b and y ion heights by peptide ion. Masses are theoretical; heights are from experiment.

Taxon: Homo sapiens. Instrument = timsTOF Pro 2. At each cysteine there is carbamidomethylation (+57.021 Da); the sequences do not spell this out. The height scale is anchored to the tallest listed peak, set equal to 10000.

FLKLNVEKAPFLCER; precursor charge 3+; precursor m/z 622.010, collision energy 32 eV
(261.160, 5776) [b2+] | (411.202, 5776) [y6++] | (464.192, 6665) [y3+] | (510.768, 4888) [y8++] | (577.276, 8667) [y4+]
(616.382, 5332) [b5+] | (715.450, 7778) [b6+] | (724.345, 2444) [y5+] | (802.435, 5332) [y13++] | (821.397, 10000) [y6+]
(892.435, 4888) [y7+] | (1362.683, 5557) [y11+] | (1475.767, 6001) [y12+]

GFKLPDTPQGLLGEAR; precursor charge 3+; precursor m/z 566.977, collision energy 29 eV
(246.156, 3796) [y2+] | (333.192, 4758) [b3+] | (375.199, 535) [y3+] | (432.220, 5347) [y4+] | (446.276, 1604) [b4+]
(470.764, 4277) [y9++] | (545.304, 6899) [y5+] | (627.328, 2085) [y12++] | (658.356, 1818) [b6+] | (658.388, 4277) [y6+]
(683.870, 2085) [y13++] | (715.410, 10000) [y7+] | (759.404, 535) [b7+] | (843.468, 2032) [y8+] | (856.456, 1498) [b8+]
(940.521, 1123) [y9+] | (1041.536, 2673) [b10+] | (1041.569, 588) [y10+] | (1154.620, 695) [b11+] | (1156.596, 2192) [y11+]

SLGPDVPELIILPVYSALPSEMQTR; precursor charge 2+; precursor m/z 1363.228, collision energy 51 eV
(404.225, 6348) [y3+] | (535.266, 6538) [y4+] | (569.293, 6152) [b6+] | (848.393, 5000) [y7+] | (1021.556, 5190) [b10+]
(1134.641, 4807) [b11+] | (1247.725, 4231) [b12+] | (1282.610, 2115) [y11+] | (1478.731, 10000) [y13+] | (1591.815, 2115) [y14+]
(1606.909, 5576) [b15+]

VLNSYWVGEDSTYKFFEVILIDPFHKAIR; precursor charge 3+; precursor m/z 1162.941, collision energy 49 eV
(434.761, 5752) [y7++] | (487.335, 3289) [y4+] | (577.298, 1506) [b5+] | (711.435, 5205) [y12++] | (763.377, 3013) [b6+]
(868.515, 5342) [y7+] | (919.467, 3289) [b8+] | (983.542, 3289) [y8+] | (1083.015, 6162) [b18++] | (1162.644, 10000) [y19++]
(1163.537, 6577) [b10+] | (1209.710, 1506) [y10+] | (1220.157, 2739) [y20++] | (1313.189, 5615) [y22++] | (1362.723, 3425) [y23++]
(1455.763, 7671) [y24++] | (1537.295, 3013) [y25++] | (1550.905, 1370) [y13+]

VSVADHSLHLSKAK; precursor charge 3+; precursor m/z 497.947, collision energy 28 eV
(346.245, 854) [y3+] | (357.213, 3589) [b4+] | (433.277, 4187) [y4+] | (442.272, 2051) [y8++] | (510.801, 6582) [y9++]
(546.361, 6836) [y5+] | (568.315, 5215) [y10++] | (603.833, 8716) [y11++] | (609.299, 10000) [b6+] | (653.367, 3503) [y12++]
(673.365, 854) [b13++] | (683.420, 4614) [y6+] | (696.331, 2478) [b7+] | (696.883, 7007) [y13++] | (796.504, 4102) [y7+]
(883.536, 4700) [y8+] | (1020.595, 6240) [y9+] | (1206.659, 4102) [y11+]

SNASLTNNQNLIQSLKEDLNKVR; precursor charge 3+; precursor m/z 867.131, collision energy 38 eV
(202.082, 6631) [b2+] | (273.119, 3164) [b3+] | (360.151, 6021) [b4+] | (402.282, 4285) [y3+] | (473.235, 4082) [b5+]
(501.291, 5508) [y8++] | (516.325, 9897) [y4+] | (601.349, 5508) [y10++] | (629.409, 3164) [y5+] | (665.378, 4285) [y11++]
(721.920, 10000) [y12++] | (744.436, 3774) [y6+] | (802.369, 3367) [b8+] | (835.483, 6631) [y14++] | (873.479, 2245) [y7+]
(899.513, 5000) [y15++] | (956.534, 3062) [y16++] | (1001.574, 2551) [y8+] | (1013.556, 6938) [y17++] | (1044.470, 1021) [b10+]
(1064.079, 6328) [y18++] | (1114.658, 2449) [y9+] | (1120.621, 3572) [y19++] | (1164.137, 8164) [y20++] | (1199.656, 2142) [y21++]
(1201.690, 2856) [y10+] | (1442.833, 1122) [y12+] | (1669.960, 2245) [y14+]

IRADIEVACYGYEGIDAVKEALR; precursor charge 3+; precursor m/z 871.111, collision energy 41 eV
(308.692, 6201) [y5++] | (358.227, 5947) [y6++] | (359.240, 2913) [y3+] | (393.745, 2786) [y7++] | (451.259, 6201) [y8++]
(456.257, 6836) [b4+] | (488.283, 4431) [y4+] | (507.801, 6328) [y9++] | (514.763, 2913) [b9++] | (536.311, 4937) [y10++]
(569.341, 2152) [b5+] | (596.295, 4304) [b10++] | (600.833, 3418) [y11++] | (616.378, 3037) [y5+] | (624.806, 5698) [b11++]
(682.364, 1646) [y12++] | (698.383, 4558) [b6+] | (706.337, 2913) [b12++] | (710.875, 4683) [y13++] | (715.446, 1266) [y6+]
(770.859, 1393) [b13++] | (786.483, 3164) [y7+] | (792.407, 2532) [y14++] | (797.452, 5063) [b7+] | (855.911, 8228) [b15++]
(868.489, 5190) [b8+] | (872.422, 10000) [y15++] | (901.510, 2913) [y8+] | (907.941, 3672) [y16++] | (948.943, 6328) [b17++]
(957.475, 1266) [y17++] | (1028.519, 3796) [b9+] | (1071.616, 6963) [y10+] | (1078.538, 2786) [y19++] | (1191.583, 1646) [b10+]
(1200.658, 1393) [y11+] | (1248.604, 1266) [b11+] | (1249.621, 5317) [y22++] | (1363.722, 1519) [y12+] | (1411.667, 3164) [b12+]
(1420.743, 2913) [y13+]

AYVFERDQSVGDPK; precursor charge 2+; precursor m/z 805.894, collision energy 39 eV
(244.166, 2203) [y2+] | (334.176, 4915) [b3+] | (416.214, 3728) [y4+] | (602.314, 7627) [y6+] | (610.287, 4746) [b5+]
(881.415, 8306) [b7+] | (1009.474, 3899) [b8+] | (1130.544, 1864) [y10+] | (1195.574, 9829) [b10+] | (1277.612, 1694) [y11+]
(1367.623, 10000) [b12+]

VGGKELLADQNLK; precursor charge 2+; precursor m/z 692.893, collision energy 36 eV
(471.256, 10000) [b5+] | (502.298, 2000) [y4+] | (584.340, 8335) [b6+] | (617.325, 8169) [y5+] | (688.362, 2333) [y6+]
(697.424, 1833) [b7+] | (801.446, 1666) [y7+] | (883.488, 4666) [b9+] | (1011.547, 4834) [b10+] | (1043.573, 7666) [y9+]
(1125.590, 5000) [b11+] | (1238.674, 2000) [b12+]

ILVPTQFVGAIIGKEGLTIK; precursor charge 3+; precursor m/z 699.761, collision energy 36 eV
(227.175, 6206) [b2+] | (260.197, 5400) [y2+] | (326.244, 10000) [b3+] | (361.245, 2644) [y3+] | (394.747, 2988) [y7++]
(474.329, 1149) [y4+] | (479.800, 7471) [y9++] | (531.350, 4941) [y5+] | (600.372, 2529) [y12++] | (649.906, 8276) [y13++]
(660.393, 3909) [y6+] | (723.440, 1149) [y14++] | (787.469, 2759) [y15++] | (788.488, 4712) [y7+] | (799.471, 2644) [b7+]
(837.993, 1265) [y16++] | (845.509, 3794) [y8+] | (886.519, 4712) [y17++] | (936.054, 5059) [y18++] | (958.593, 4827) [y9+]
(1071.677, 1149) [y10+] | (1142.714, 2529) [y11+] | (1199.736, 5059) [y12+] | (1298.804, 1265) [y13+]

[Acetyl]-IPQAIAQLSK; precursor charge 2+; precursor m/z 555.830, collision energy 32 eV
(234.145, 4314) [y2+] | (347.229, 8628) [y3+] | (475.287, 9214) [y4+] | (546.325, 6470) [y5+] | (659.409, 6079) [y6+]
(730.446, 10000) [y7+] | (858.504, 2157) [y8+] | (955.557, 5098) [y9+]

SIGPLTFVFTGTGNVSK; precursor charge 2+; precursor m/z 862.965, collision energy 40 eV
(234.145, 6074) [y2+] | (258.145, 10000) [b3+] | (333.213, 3923) [y3+] | (447.256, 4304) [y4+] | (468.282, 3672) [b5+]
(504.278, 5825) [y5+] | (569.329, 2913) [b6+] | (605.325, 8989) [y6+] | (662.347, 4558) [y7+] | (716.398, 2913) [b7+]
(763.394, 5825) [y8+] | (910.463, 6582) [y9+] | (962.535, 3037) [b9+] | (1009.531, 5317) [y10+] | (1156.600, 4431) [y11+]
(1257.647, 7217) [y12+] | (1278.673, 2532) [b13+] | (1467.784, 1393) [y14+] | (1491.784, 3291) [b15+] | (1524.806, 1266) [y15+]